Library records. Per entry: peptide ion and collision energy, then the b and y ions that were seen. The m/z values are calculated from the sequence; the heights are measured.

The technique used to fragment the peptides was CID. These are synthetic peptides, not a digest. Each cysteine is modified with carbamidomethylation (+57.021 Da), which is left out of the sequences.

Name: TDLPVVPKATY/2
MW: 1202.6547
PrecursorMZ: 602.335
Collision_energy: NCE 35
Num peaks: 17
182.081 3 y1
283.129 3 y2
330.166 16 b3
389.229 1 y7(2+)
427.219 2 b4
437.755 43 y8(2+)
482.261 3 y4
494.297 2 y9(2+)
511.798 9 b10(2+)
526.287 10 b5
579.314 100 y5
625.356 58 b6
678.382 18 y6
777.451 6 y7
874.503 66 y8
921.540 5 b9
1022.588 9 b10

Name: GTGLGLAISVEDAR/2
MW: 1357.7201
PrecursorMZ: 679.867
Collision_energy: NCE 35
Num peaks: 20
246.156 29 y2
329.182 5 b4
361.183 13 y3
386.203 2 b5
490.226 24 y4
499.287 8 b6
570.325 12 b7
572.322 6 y11(2+)
589.294 31 y5
600.833 10 y12(2+)
651.357 4 y13(2+)
770.441 10 b9
789.410 100 y7
860.447 99 y8
869.509 5 b10
973.531 17 y9
998.552 5 b11
1030.553 47 y10
1113.579 11 b12
1184.616 2 b13

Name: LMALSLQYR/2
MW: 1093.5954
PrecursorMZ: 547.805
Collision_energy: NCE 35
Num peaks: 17
175.119 2 y1
245.132 26 b2
316.169 23 b3
338.182 17 y2
425.743 6 y7(2+)
429.253 19 b4
466.241 18 y3
491.263 6 y8(2+)
516.285 10 b5
579.325 21 y4
629.369 8 b6
666.357 63 y5
757.428 10 b7
779.441 28 y6
850.478 100 y7
920.491 4 b8
981.519 3 y8

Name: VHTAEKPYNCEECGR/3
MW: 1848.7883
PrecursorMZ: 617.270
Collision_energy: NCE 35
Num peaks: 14
237.135 24 b2
338.182 3 b3
392.171 2 y3
521.214 3 y4
592.727 4 y9(2+)
600.777 1 b10(2+)
650.256 2 y5
656.774 6 y10(2+)
721.295 4 y11(2+)
756.814 28 y12(2+)
807.338 100 y13(2+)
810.287 3 y6
924.330 2 y7
1184.446 5 y9

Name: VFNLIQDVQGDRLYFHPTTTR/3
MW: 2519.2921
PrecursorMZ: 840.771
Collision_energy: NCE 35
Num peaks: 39
356.690 1 y6(2+)
361.187 12 b3
430.225 2 y7(2+)
474.271 11 b4
478.262 1 y4
511.756 3 y8(2+)
568.298 2 y9(2+)
575.315 22 y5
587.355 7 b5
646.349 16 y10(2+)
693.362 5 b12(2+)
703.862 4 y11(2+)
712.374 10 y6
715.414 5 b6
732.373 18 y12(2+)
749.904 6 b13(2+)
796.402 24 y13(2+)
830.441 6 b7
831.436 24 b14(2+)
845.937 7 y14(2+)
859.442 9 y7
903.450 34 y15(2+)
904.970 6 b15(2+)
929.509 3 b8
967.479 99 y16(2+)
973.500 43 b16(2+)
1022.505 7 y8
1024.021 100 y17(2+)
1057.568 4 b9
1072.550 3 b18(2+)
1080.563 32 y18(2+)
1114.589 3 b10
1135.589 5 y9
1137.585 62 y19(2+)
1173.598 1 b20(2+)
1211.119 4 y20(2+)
1229.616 2 b11
1291.691 2 y10
1808.933 2 b15

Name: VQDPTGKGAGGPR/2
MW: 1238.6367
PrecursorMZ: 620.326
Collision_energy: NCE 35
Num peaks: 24
228.134 8 b2
329.193 2 y3
343.161 18 b3
350.198 1 y8(2+)
386.215 5 y4
392.203 2 b8(2+)
400.722 4 y9(2+)
440.214 12 b4
449.249 100 y10(2+)
457.252 3 y5
484.743 1 b11(2+)
506.762 44 y11(2+)
514.273 32 y6
541.262 2 b5
570.791 10 y12(2+)
598.283 7 b6
642.368 5 y7
699.390 11 y8
726.378 3 b7
783.400 2 b8
800.437 5 y9
854.437 2 b9
897.490 70 y10
1012.517 39 y11

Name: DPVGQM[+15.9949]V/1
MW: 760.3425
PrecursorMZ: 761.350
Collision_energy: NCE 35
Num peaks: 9
265.122 20 y2
312.155 13 b3
369.177 6 b4
393.180 7 y3
450.202 48 y4
497.235 65 b5
549.270 28 y5
644.271 100 b6
646.323 22 y6

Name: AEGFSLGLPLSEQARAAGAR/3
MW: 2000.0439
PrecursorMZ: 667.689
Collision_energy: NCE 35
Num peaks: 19
201.087 4 b2
258.108 5 b3
303.178 1 y3
400.728 1 y8(2+)
405.177 6 b4
465.249 1 y9(2+)
492.209 4 b5
508.765 2 y10(2+)
565.307 2 y11(2+)
601.353 7 y6
605.293 19 b6
613.834 60 y12(2+)
698.886 90 y14(2+)
755.428 44 y15(2+)
775.398 10 b8
798.944 100 y16(2+)
800.449 28 y8
872.451 14 b9
900.989 78 y18(2+)

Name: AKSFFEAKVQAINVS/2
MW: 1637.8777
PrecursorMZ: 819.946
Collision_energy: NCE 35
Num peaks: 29
319.161 2 y3
391.198 1 b7(2+)
432.245 1 y4
434.240 2 b4
503.282 2 y5
568.809 2 b10(2+)
581.308 6 b5
603.330 2 y11(2+)
604.327 4 b11(2+)
631.341 5 y6
660.869 19 b12(2+)
710.351 13 b6
717.891 38 b13(2+)
720.380 2 y13(2+)
730.409 6 y7
767.425 100 b14(2+)
781.388 12 b7
784.428 4 y14(2+)
858.504 6 y8
909.483 8 b8
929.541 8 y9
1008.551 13 b9
1058.584 6 y10
1136.610 13 b10
1205.652 6 y11
1207.647 9 b11
1320.731 23 b12
1352.721 3 y12
1439.753 6 y13